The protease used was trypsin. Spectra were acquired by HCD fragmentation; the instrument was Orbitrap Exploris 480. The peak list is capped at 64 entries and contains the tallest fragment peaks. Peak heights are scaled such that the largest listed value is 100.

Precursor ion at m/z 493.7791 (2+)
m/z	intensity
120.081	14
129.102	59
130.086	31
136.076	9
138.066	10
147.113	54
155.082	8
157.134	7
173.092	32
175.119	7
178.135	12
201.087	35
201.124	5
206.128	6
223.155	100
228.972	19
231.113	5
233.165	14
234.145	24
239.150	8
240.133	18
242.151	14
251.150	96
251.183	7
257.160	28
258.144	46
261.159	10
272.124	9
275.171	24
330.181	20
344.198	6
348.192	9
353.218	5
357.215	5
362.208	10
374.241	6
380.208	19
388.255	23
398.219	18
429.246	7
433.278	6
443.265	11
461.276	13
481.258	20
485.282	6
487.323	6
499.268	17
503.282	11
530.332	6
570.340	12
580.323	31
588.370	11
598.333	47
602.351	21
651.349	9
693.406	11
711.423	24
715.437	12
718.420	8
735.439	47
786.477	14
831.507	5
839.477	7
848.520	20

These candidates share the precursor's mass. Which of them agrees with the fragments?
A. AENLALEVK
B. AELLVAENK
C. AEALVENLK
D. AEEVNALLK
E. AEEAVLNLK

AEALVENLK, choice C.

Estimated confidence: 99%
Marked peaks: [(147.11, "y1"), (374.24, "y3"), (503.28, "y4"), (602.35, "y5"), (715.44, "y6"), (786.48, "y7"), (201.09, "b2"), (272.12, "b3"), (129.10, "y1-H2O"), (130.09, "y1-NH3"), (357.22, "y3-NH3"), (173.09, "a2")]